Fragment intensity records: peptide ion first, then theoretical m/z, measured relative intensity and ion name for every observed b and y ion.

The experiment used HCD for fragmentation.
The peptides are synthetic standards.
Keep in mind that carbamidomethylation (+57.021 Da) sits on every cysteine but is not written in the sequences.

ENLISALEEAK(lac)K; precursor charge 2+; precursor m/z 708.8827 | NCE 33
[147.113, 675] y1
[244.093, 999] b2
[347.229, 318] y2
[357.177, 473] b3
[676.351, 264] y5
[789.435, 289] y6
[860.472, 201] y7
[947.504, 904] y8
[1060.589, 373] y9

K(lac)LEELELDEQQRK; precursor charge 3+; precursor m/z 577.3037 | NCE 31
[147.113, 954] y1
[152.111, 45] y2++
[216.140, 114] y3++
[280.169, 21] y4++
[286.650, 10] b4++
[303.214, 52] y2
[314.207, 296] b2
[344.690, 86] y5++
[431.272, 159] y3
[443.250, 237] b3
[458.746, 210] y7++
[523.267, 189] y8++
[579.809, 305] y9++
[644.331, 323] y10++
[685.377, 144] b5
[688.374, 211] y5
[708.852, 999] y11++
[714.349, 28] b11++
[765.394, 727] y12++
[792.399, 42] b12++
[803.401, 710] y6
[814.419, 217] b6
[916.485, 351] y7
[927.503, 128] b7
[1045.527, 120] y8
[1158.611, 94] y9
[1287.654, 43] y10

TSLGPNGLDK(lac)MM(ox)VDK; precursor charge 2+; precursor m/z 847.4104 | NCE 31
[147.113, 945] y1
[189.087, 721] b2
[262.140, 999] y2
[302.171, 159] b3
[359.193, 316] b4
[361.208, 586] y3
[508.244, 589] y4
[534.259, 35] y8++
[562.770, 79] y9++
[570.288, 22] b6
[619.791, 56] y10++
[627.310, 102] b7
[639.284, 671] y5
[668.318, 981] y11++
[696.828, 809] y12++
[753.371, 107] y13++
[839.400, 476] y6
[954.427, 843] y7
[1067.511, 212] y8
[1124.533, 576] y9
[1186.577, 74] b11
[1238.576, 383] y10
[1333.613, 17] b12
[1335.628, 402] y11
[1392.650, 372] y12
[1505.734, 50] y13